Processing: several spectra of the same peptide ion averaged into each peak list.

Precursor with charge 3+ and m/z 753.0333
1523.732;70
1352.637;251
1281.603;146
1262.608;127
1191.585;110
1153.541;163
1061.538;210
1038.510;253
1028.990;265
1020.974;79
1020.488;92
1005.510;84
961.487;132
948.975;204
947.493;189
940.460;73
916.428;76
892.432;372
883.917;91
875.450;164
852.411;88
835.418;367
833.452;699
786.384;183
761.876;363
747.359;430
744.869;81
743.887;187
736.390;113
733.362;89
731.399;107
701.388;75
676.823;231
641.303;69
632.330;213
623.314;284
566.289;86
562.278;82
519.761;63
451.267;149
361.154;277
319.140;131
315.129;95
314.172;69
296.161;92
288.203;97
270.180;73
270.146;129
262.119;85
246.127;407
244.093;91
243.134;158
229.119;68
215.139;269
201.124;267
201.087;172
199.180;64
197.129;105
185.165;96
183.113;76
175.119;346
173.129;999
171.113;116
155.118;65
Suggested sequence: SIC[Carbamidomethyl]LNFGIAQDYKGQC[Carbamidomethyl]NLR
Est. probability: 0.99
Competing matches: nothing close
Chemical formula: C96H153N29O30S2
Theoretical neutral mass: 2256.0780 Da
Bond coverage: 15 of 18
Source protein: Glutamine--tRNA ligase (glnS, P00962)
Organism: Escherichia coli
Residues the ladder does not order: S1-I2, G14-Q15, C16-N17
Annotation: int. GI (171.113); a2 (173.129); y1 (175.119); b2-H2O (183.113); b2 (201.124); int. QD (244.093); int. NF (262.119); y2 (288.203); int. AQD (315.129); int. NFG (319.140); b3 (361.154); y8²⁺ (519.761); y4 (562.278); y10²⁺ (641.303); y11²⁺ (676.823); y12²⁺ (733.362); y6 (747.359); y13²⁺ (761.876); y14²⁺ (835.418); y7 (875.450); y15-NH3²⁺ (883.917); y15²⁺ (892.432); y16-NH3²⁺ (940.460); y16²⁺ (948.975); y17²⁺ (1028.990); y8 (1038.510); y9 (1153.541); y10 (1281.603); y11 (1352.637)

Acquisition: The origin of the sample is Escherichia coli. How were the ions fragmented? By HCD.